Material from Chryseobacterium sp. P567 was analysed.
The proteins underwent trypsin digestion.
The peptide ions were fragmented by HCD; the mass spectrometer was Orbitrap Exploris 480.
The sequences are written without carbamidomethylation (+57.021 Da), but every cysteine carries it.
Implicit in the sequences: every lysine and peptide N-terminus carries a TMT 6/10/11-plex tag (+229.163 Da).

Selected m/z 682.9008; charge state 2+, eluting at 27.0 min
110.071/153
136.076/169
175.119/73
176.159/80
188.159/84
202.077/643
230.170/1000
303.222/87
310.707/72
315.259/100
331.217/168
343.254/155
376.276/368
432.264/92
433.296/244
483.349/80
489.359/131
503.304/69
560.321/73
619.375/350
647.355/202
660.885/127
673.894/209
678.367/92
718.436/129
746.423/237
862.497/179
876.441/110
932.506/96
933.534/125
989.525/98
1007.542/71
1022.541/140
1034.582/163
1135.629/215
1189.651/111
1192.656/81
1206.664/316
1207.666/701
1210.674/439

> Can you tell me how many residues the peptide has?
Peptide length = 9 residues.

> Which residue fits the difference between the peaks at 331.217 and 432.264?
Gap: 101.047 | Match: threonine (T) | Residue mass: 101.048

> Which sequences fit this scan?
TTAGSVWGK
Confidence: high

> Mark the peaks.
tag ion 230.17
a1 303.22
b1 331.22
y1 376.28
b2 432.26
y2 433.30
b3 503.30
b4 560.32
y3 619.38
b5 647.36
precursor-H2O²⁺ 673.89
b6 746.42
y6 862.50
b7 932.51
y7 933.53
b8 989.53
y8 1034.58

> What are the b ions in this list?
b1, b2, b3, b4, b5, b6, b7 and b8.